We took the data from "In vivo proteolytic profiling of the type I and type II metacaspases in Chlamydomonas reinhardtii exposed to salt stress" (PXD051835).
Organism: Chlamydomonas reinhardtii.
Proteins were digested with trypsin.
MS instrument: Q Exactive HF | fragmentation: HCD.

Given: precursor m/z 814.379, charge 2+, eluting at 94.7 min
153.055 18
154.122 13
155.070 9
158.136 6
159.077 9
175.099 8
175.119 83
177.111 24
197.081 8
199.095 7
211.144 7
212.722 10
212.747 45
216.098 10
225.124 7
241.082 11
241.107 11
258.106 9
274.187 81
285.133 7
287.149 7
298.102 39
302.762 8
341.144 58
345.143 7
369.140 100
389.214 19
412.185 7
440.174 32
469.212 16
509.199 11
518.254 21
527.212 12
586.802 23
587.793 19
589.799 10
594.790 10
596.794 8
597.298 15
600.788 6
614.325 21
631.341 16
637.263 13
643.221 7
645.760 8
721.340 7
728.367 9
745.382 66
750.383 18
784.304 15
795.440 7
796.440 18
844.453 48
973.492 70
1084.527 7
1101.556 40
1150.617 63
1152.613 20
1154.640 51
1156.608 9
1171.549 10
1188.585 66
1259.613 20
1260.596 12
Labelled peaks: 175.119 y1+, 274.187 y2+, 389.214 y3+, 518.254 y4+, 631.341 y5+, 745.382 y6+, 844.453 y7+, 973.492 y8+, 1101.556 y9+, 1188.585 y10+, 594.790 y10++, 1259.613 y11+, 241.082 b2+, 298.102 b3+, 369.140 b4+, 440.174 b5+, 527.212 b6+, 784.304 b8+, 728.367 y6-NH3+, 1084.527 y9-NH3+, 1171.549 y10-NH3+, 509.199 b6-H2O+, 637.263 b7-H2O+, 341.144 a4+, 412.185 a5+, 159.077 int(AS), 216.098 int(SQ), 258.106 int(QE)
Ranking: {"[Gln->pyro-Glu]-QEGAASQEVNIEDVR": "high, 99%"}
Elemental formula: C66H106N20O28
Calculated monoisotopic mass: 1626.7485 Da
Bond coverage: 13 of 14
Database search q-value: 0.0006
Protein match: AAA+ ATPase domain-containing protein (CHLRE_02g107050v5, A0A2K3E2P7)
Taxon: Chlamydomonas reinhardtii
Neutral mass: 1626.743 Da
Residues the ladder does not order: Q1-E2